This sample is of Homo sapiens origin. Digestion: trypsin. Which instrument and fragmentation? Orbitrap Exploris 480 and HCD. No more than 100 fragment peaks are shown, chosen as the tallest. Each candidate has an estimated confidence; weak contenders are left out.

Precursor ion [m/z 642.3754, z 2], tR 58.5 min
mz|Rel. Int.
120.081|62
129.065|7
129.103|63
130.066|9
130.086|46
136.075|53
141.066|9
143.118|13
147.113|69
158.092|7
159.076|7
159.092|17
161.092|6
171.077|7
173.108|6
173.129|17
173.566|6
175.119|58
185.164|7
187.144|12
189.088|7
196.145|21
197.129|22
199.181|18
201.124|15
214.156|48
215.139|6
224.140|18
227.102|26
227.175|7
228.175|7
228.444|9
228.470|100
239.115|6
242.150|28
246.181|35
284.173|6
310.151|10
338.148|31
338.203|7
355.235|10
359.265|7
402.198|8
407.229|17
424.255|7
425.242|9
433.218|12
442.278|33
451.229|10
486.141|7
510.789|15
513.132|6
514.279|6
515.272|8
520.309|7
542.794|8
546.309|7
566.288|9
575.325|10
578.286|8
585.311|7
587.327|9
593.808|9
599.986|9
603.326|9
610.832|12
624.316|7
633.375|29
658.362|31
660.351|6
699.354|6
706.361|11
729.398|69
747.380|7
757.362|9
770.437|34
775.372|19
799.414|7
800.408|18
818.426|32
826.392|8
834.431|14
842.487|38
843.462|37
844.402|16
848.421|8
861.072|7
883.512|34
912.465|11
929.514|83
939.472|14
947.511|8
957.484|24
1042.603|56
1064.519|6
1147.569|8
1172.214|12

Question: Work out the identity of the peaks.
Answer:
929.514 y9
729.398 y7
175.119 y1
1042.603 y10
214.156 a2
842.487 y8
658.362 y6
633.375 precursor-H2O(2+)
242.150 b2
224.140 b2-H2O
355.235 b3
587.327 y5
425.242 b4-NH3
424.255 b4-H2O
338.203 b3-NH3
158.092 y1-NH3

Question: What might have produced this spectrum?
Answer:
1) QLLSLAANGIQR - 99%

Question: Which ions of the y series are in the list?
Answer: y1, y5, y6, y7, y8, y9 and y10.

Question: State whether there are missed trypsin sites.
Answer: Zero.

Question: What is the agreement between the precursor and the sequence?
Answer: We calculate m/z 642.3751, so the error is +0.4 ppm.

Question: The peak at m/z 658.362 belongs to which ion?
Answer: At m/z 658.362 the ion is y6, which denotes the last 6 residues (ANGIQR), charge 1+.